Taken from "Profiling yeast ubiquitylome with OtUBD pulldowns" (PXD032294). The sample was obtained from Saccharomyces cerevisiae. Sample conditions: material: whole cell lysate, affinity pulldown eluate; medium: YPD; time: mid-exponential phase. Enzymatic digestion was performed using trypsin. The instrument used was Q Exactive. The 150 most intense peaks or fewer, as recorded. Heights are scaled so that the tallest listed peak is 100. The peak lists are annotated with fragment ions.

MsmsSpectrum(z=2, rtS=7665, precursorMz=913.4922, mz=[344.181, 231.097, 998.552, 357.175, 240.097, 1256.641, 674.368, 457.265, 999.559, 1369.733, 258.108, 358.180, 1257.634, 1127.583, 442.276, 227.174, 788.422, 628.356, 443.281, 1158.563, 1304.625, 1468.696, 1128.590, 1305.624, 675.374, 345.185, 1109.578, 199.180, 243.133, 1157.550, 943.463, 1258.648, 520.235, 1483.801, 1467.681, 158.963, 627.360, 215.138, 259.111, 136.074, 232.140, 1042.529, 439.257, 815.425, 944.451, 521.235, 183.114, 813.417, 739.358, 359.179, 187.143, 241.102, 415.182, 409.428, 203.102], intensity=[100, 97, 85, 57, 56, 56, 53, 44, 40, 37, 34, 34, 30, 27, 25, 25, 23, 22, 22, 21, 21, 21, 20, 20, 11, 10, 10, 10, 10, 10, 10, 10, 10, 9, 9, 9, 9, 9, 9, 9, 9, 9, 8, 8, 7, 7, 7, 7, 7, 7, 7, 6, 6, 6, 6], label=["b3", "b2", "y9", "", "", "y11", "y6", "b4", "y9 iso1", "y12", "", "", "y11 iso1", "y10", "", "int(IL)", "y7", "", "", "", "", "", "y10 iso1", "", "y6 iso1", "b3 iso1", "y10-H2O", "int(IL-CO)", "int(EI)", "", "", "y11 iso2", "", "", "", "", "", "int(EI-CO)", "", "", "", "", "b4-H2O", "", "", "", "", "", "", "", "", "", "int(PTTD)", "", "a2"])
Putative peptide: TEILIEEPLNPTTDIK, probability 99%
Chemical formula: C81H136N18O29
Theoretical neutral mass: 1824.9721 Da
Mass error: -1.2 ppm
Backbone bonds with an ion: 8 of 15
Protein match: ADIPOR-like receptor IZH3 (IZH3, Q07959)
Organism: Saccharomyces cerevisiae